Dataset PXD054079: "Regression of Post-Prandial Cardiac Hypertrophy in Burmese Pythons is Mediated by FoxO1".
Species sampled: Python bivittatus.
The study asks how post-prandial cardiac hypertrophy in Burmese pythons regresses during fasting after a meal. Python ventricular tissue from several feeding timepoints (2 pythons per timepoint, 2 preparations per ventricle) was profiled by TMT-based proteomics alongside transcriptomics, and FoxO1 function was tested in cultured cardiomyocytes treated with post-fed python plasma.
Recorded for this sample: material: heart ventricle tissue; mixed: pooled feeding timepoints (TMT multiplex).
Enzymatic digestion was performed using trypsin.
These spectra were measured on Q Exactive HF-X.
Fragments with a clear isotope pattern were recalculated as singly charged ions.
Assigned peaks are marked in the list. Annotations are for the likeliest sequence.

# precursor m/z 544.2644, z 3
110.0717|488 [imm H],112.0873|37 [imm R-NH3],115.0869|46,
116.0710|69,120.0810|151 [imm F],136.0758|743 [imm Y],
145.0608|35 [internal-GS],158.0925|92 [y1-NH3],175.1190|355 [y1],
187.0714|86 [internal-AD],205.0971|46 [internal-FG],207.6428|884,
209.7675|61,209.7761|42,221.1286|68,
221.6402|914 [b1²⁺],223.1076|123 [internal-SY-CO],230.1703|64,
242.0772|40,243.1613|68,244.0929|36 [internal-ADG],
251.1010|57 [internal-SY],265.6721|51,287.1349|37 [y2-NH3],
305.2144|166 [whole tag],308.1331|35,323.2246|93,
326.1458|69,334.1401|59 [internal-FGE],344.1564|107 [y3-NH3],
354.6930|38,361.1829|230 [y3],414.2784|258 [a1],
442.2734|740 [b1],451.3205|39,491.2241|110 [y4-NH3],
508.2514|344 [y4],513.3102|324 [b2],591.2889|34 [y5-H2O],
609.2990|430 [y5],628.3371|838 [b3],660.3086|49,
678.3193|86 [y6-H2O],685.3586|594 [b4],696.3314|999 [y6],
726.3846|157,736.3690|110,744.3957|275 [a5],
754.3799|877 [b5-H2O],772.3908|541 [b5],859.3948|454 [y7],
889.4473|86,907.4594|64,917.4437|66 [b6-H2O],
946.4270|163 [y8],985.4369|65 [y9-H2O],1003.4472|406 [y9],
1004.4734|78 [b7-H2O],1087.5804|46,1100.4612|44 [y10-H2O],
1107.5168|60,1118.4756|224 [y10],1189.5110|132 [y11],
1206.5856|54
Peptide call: [TMTpro]-HADGSYSTFGER (almost certain)
Elemental formula: C64[13C]7H104N18[15N]2O24; Error: +0.4 ppm; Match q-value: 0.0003; Protein's organism: Python bivittatus; Precursor neutral mass: 1629.771 Da; Residues whose order the peaks leave open: G10-E11